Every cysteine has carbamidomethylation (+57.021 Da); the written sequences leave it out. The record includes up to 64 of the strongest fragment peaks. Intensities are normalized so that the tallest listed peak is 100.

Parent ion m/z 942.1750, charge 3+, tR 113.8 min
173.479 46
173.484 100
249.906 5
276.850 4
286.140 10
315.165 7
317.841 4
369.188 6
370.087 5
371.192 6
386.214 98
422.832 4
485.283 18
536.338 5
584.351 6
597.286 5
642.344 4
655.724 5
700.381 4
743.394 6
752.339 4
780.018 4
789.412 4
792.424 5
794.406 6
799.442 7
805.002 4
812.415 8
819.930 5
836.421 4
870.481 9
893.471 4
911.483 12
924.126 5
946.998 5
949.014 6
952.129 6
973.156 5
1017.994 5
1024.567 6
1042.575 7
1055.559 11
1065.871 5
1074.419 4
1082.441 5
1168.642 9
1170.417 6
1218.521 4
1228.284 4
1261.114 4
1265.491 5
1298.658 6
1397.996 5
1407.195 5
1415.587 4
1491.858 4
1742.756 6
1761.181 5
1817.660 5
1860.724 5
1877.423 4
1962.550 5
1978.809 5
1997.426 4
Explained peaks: [(386.214, "y(3)"), (485.283, "y(4)"), (584.351, "y(5)"), (799.442, "y(7)"), (870.481, "y(8)"), (1055.559, "y(10)"), (1168.642, "y(11)"), (286.140, "b(3)"), (642.344, "b(7)"), (743.394, "b(8)"), (1042.575, "b(11)"), (369.188, "y(3)-NH3"), (812.415, "b(9)-H2O"), (911.483, "b(10)-H2O"), (1024.567, "b(11)-H2O"), (315.165, "int(SQV)"), (371.192, "int(DAIA)")]
Peptide candidates:
  VDAIATATSVIPTDSTILNAASQVVPNR: 0.90
PTMs: none
Formula: C121H206N34O43
Monoisotopic mass: 2823.4978 Da
Bond coverage: 11 of 27
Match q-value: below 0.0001
Organism: Chlamydomonas reinhardtii
Residues whose order the peaks leave open: V1-A3, I4-A7, S9-I11, P12-I17, N19-A20, S22-Q23, P26-R28

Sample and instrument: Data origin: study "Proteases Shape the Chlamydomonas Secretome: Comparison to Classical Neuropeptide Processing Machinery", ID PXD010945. Species of origin: Chlamydomonas reinhardtii. Sample conditions: material: soluble secretome of mating gametes; extract: SDS-PAGE gel slice, tryptic digest. The digest was prepared with trypsin. For these measurements the instrument was Orbitrap Fusion and fragmentation was done by HCD.